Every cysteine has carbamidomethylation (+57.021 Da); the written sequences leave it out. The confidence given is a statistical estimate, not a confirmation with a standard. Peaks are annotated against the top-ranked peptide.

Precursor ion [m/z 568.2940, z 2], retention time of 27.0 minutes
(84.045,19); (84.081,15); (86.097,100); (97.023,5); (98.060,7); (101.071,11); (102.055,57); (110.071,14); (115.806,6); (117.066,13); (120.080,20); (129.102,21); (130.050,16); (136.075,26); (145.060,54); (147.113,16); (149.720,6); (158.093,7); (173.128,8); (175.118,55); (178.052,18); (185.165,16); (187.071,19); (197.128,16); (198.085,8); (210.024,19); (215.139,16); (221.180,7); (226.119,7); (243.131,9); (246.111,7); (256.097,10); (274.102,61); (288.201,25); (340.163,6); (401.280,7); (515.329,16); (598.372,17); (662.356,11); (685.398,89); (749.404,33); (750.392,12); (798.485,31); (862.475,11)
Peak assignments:
y1 +R 175.118
y2 +L 288.201
y3 +L 401.280
y4 +N 515.329
y5 +M(+15.99) 662.356
y6 +S 749.404
y7 +L 862.475
b2 +SG 145.060
b3 +E 274.102
y1-NH3 158.093
y6-CH4SO 685.398
y7-CH4SO 798.485
b3-H2O 256.097
a2 117.066
a3 246.111
internal GE 187.071
internal EL-CO 215.139
internal EL 243.131
imm E-H2O 84.045
imm L/I 86.097
imm E 102.055
Interpretation: SGELSM(+15.99)NLLR (confidence 0.99)
Formula: C46H82N14O17S
Monoisotopic mass: 1134.5703 Da
Mass error: +2.8 ppm
Backbone bonds with an ion: 8 of 9
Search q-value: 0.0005
Measured neutral mass: 1134.573 Da

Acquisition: Source species: Mus musculus. Protease used: trypsin. Instrument: LTQ Orbitrap Velos; fragmentation: HCD.